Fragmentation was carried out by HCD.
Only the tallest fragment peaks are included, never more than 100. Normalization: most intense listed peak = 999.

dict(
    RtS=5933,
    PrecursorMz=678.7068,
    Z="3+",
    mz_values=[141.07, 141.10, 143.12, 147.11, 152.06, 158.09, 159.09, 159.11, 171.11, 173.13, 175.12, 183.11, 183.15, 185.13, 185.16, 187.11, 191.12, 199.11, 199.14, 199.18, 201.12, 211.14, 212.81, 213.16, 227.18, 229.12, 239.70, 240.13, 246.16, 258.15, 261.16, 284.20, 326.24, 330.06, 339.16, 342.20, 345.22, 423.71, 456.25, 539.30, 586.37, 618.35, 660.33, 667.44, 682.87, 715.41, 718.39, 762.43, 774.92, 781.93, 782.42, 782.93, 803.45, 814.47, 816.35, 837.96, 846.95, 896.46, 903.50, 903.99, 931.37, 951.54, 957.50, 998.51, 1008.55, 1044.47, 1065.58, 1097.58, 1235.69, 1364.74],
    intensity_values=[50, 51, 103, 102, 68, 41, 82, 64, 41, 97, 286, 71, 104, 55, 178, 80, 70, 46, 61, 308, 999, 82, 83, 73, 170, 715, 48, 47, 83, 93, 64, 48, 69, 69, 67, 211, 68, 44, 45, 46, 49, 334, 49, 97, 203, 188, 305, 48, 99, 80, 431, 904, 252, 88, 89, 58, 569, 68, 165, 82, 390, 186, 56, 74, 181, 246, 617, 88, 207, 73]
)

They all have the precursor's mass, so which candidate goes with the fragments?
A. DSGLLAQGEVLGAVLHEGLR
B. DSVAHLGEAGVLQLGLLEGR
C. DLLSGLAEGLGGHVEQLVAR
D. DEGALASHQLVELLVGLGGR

Answer: C

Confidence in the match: high
Fragment assignments: 143.12 is int. GL-CO | 158.09 is y(1)-NH3 | 171.11 is int. GL | 175.12 is y(1) | 185.13 is int. LA | 185.16 is int. LV-CO | 199.18 is int. LL-CO | 201.12 is a(2) | 213.16 is int. LV | 227.18 is int. LL | 229.12 is b(2) | 240.13 is int. LSG-H2O | 246.16 is y(2) | 258.15 is int. LSG | 284.20 is int. LVA | 342.20 is b(3) | 345.22 is y(3) | 586.37 is y(5) | 618.35 is y(12) 2+ | 682.87 is y(13) 2+ | 715.41 is y(6) | 718.39 is y(14) 2+ | 774.92 is y(15) 2+ | 803.45 is y(16) 2+ | 814.47 is y(7) | 846.95 is y(17) 2+ | 903.50 is y(18) 2+ | 951.54 is y(8) | 1008.55 is y(9) | 1065.58 is y(10) | 1235.69 is y(12) | 1364.74 is y(13)